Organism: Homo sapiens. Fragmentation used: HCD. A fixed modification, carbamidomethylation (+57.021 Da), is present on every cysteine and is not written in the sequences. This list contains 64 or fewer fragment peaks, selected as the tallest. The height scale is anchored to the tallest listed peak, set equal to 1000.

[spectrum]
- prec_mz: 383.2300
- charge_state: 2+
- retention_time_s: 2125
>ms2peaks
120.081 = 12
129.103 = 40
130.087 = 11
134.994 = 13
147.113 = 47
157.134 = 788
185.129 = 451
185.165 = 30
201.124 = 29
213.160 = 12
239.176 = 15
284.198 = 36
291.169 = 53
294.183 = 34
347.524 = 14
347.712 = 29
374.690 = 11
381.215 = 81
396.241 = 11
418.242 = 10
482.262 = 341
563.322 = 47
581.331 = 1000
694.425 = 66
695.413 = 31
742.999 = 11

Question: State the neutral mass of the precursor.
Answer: The m/z less the proton mass (1.00728), all multiplied by 2, is 764.445 Da.

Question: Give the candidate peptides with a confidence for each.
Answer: ALVTSFK
Conf.: 99%
Lower-ranked matches: n/a

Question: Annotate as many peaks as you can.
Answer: 581.331 -> y(5), 157.134 -> a(2), 185.129 -> b(2), 482.262 -> y(4), 381.215 -> y(3), 291.169 -> y(5)²⁺, 563.322 -> y(5)-H2O, 147.113 -> y(1), 129.103 -> y(1)-H2O, 284.198 -> b(3), 294.183 -> y(2), 185.165 -> internal LV-CO, 347.712 -> y(6)²⁺, 201.124 -> internal VT, 120.081 -> immonium F, 213.160 -> internal LV, 130.087 -> y(1)-NH3

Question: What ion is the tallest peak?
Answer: m/z 581.331 represents y(5), namely the last 5 residues (VTSFK), charge 1+.

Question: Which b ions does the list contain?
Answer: b2 and b3.